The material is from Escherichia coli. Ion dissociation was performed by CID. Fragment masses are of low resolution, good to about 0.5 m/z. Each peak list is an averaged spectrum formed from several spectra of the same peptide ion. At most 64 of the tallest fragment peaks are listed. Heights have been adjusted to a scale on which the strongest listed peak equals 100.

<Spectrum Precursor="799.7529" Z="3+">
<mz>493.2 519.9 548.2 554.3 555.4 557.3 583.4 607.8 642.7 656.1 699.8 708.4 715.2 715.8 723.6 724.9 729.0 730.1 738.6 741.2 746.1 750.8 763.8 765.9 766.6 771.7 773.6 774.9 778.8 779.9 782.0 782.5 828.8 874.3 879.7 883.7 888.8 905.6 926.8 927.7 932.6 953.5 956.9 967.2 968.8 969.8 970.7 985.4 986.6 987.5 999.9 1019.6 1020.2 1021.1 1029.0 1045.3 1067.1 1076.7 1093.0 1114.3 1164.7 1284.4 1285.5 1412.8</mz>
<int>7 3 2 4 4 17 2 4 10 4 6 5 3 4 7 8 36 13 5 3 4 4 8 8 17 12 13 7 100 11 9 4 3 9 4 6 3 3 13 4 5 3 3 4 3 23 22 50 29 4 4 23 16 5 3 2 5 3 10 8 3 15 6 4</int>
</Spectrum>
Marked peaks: 985.4 = y9, 729.0 = y20 3+, 986.6 = y9 isotope, 1019.6 = y19 2+, 969.8 = y18 2+, 766.6 = y21 3+, 557.3 = y10 2+, 1284.4 = b12, 926.8 = y17 2+, 1093.0 = y20 2+, 642.7 = b12 2+ or y12 2+, 874.3 = y16-NH3 2+ or y16-H2O 2+, 1114.3 = b10, 763.8 = y14 2+, 1285.5 = b12 isotope, 699.8 = y13 2+
Putative peptide: VLM(ox)VSSHTQDGLKPLEEALTGR (very high)
Chemical formula: C102H173N29O35S | Calculated mass: 2396.2370 Da | Protein match: Small ribosomal subunit biogenesis GTPase RsgA (rsgA, P39286) | Position in protein: 187-208 | Stretches of unproven order: S6-T8, G11-L12, P14-R22